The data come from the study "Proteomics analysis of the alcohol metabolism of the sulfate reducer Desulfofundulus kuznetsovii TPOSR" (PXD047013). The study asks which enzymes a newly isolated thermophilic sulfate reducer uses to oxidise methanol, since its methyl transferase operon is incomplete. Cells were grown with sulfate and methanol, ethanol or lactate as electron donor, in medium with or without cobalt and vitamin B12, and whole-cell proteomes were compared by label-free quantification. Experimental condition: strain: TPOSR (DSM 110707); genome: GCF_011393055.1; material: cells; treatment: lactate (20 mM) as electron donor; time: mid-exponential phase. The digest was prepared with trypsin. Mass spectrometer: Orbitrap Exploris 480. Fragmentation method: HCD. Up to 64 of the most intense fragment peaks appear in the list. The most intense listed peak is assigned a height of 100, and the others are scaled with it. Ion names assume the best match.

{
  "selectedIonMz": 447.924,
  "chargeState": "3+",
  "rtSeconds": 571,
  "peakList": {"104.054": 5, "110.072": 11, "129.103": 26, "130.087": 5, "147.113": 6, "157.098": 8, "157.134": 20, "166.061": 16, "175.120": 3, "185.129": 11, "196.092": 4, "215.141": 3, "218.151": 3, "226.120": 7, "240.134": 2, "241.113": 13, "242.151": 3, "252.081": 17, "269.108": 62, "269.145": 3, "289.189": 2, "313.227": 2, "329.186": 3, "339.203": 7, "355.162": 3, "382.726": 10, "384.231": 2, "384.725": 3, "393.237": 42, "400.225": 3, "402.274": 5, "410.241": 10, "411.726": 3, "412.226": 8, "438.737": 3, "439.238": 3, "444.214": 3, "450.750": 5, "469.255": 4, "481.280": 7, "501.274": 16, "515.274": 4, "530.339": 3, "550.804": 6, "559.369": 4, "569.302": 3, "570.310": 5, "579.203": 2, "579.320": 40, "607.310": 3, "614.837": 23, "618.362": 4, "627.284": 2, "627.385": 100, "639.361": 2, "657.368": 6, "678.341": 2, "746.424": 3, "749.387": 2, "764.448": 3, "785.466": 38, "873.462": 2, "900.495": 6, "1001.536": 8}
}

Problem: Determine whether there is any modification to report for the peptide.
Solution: No.

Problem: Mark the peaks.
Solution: [(147.113, "y(1) +K"), (559.369, "y(4) +QKR"), (785.466, "y(6) +PE"), (393.237, "y(6)^2+"), (900.495, "y(7) +D"), (450.750, "y(7)^2+"), (1001.536, "y(8) +T"), (501.274, "y(8)^2+"), (550.804, "y(9)^2+ +V"), (579.320, "y(10)^2+ +G"), (614.837, "y(11)^2+ +A"), (185.129, "b(2) +LA"), (242.151, "b(3) +G"), (129.103, "y(1)-18"), (130.087, "y(1)-17"), (384.231, "y(6)-18^2+"), (384.725, "y(6)-17^2+"), (570.310, "y(10)-18^2+"), (157.134, "a(2)"), (355.162, "int. PEQ"), (639.361, "int. PEQKR")]

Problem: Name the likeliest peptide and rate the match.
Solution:
  LAGVTDPEQKRK [confident]

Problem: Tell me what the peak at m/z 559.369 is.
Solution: m/z 559.369 is labelled y(4), which refers to the last 4 residues (QKRK), charge 1+.